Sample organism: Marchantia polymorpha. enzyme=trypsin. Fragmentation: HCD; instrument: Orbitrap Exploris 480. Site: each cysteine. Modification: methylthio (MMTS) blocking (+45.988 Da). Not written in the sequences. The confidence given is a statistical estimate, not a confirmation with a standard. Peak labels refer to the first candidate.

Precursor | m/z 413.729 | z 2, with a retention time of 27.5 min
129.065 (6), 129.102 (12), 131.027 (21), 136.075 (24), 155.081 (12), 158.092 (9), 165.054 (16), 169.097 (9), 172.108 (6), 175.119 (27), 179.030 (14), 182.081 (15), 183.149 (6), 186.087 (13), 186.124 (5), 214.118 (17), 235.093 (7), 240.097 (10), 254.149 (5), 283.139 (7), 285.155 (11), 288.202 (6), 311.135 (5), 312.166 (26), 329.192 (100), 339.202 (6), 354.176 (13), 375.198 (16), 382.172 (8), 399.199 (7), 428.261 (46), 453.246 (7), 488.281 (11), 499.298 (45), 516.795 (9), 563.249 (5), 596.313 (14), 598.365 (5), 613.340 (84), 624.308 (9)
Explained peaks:
155.081	internal PG
158.092	y_1-NH3
175.119	y_1
186.087	internal NA
186.124	a_3
214.118	b_3
254.149	internal VPG
285.155	internal VNA
311.135	b_4-NH3
312.166	y_3-NH3
329.192	y_3
382.172	b_5-NH3
399.199	b_5
428.261	y_4
499.298	y_5
596.313	y_6-NH3
613.340	y_6
Proposed peptides:
1. GGVNAVPGR - high
Matched intensity: 64% | Bond coverage: 5 of 8 | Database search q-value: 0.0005